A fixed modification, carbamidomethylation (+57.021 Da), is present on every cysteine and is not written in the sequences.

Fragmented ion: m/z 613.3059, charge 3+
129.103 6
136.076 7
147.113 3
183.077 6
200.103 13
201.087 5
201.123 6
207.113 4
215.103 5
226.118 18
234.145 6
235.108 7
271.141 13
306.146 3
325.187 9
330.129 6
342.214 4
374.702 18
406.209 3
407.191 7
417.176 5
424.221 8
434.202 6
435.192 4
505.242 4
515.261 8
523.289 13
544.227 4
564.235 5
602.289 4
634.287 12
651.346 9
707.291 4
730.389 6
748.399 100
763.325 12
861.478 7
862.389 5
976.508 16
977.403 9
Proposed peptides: {"AQAYAEEVDIPQVW[+3.9949]SK": "90%"}
Chemical formula: C82H124N20O28; Theoretical neutral mass: 1836.8894 Da; Error: +3.5 ppm; Backbone bonds with an ion: 14 of 15; Protein: Clathrin heavy chain (SMACR_05963, A0A8S8ZQY1); Position in protein: 1103-1118; Measured neutral mass: 1836.896 Da
Matched peaks: y6 (748.399), y6++ (374.702), int. PQ (226.118), y8 (976.508), b3 (271.141), b2 (200.103), y4 (523.289), b6 (634.287), b7 (763.325), int. PQV (325.187), y5 (651.346), int. PQVW[+3.9949] (515.261), y3 (424.221), immonium Y (136.076), y3-NH3 (407.191), int. AY (235.108), y7 (861.478), y1-H2O (129.103), int. AEE (330.129), y6-H2O (730.389), b2-NH3 (183.077), b4 (434.202), y2 (234.145), b4-NH3 (417.176), int. VD (215.103), b8 (862.389), int. AE (201.087), b5 (505.242), int. PQVW[+3.9949]S (602.289), int. AY-CO (207.113), int. AYA (306.146), y1 (147.113), y3-H2O (406.209)

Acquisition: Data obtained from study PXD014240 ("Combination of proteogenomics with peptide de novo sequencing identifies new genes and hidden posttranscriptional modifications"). organism=Sordaria macrospora. Protein digestion was performed with trypsin.